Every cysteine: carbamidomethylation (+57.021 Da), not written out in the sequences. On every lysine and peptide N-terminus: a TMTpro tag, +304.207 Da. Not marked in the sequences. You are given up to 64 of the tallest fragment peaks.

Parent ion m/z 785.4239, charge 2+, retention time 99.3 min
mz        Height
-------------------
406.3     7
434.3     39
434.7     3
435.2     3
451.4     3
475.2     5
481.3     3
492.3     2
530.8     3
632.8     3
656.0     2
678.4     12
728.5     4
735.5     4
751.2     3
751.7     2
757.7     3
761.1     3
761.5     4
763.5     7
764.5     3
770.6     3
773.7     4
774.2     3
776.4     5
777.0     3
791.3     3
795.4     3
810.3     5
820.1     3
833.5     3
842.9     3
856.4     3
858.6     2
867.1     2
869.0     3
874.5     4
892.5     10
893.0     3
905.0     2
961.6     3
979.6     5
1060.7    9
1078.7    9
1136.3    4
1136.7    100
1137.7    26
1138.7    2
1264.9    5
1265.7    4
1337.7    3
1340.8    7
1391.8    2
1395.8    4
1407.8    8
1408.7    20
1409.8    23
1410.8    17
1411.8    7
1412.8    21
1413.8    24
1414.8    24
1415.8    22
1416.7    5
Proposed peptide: EPFTISVWMR (0.99)
Chemical formula: C67[13C]7H113N15[15N]2O18S
Precursor mass error: -0.8 ppm
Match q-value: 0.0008
Interpreted peaks: 492.3 (y_3 +WMR); 892.5 (y_7); 1136.7 (y_9 +PF); 434.3 (b_1 +E); 979.6 (b_6); 1078.7 (b_7 +V); 1264.9 (b_8 +W); 1395.8 (b_9 +M); 475.2 (y_3-17); 761.5 (b_4-18); 961.6 (b_6-18); 1060.7 (b_7-18); 406.3 (a_1); 678.4 (b_3 or y_5); 1137.7 (y_9 M+1); 1265.7 (b_8 M+1)

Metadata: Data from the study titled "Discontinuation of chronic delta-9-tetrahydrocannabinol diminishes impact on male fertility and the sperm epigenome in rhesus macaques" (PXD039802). The sample was sourced from Macaca mulatta. Sample details: run type: fraction series; material: seminal fluid; mixed conditions: pre-THC, moderate THC, heavy THC and post-discontinuation samples plus pooled reference. The proteins underwent trypsin digestion. Mass spectrometer: Orbitrap Fusion. Fragment tolerance: 0.5 m/z.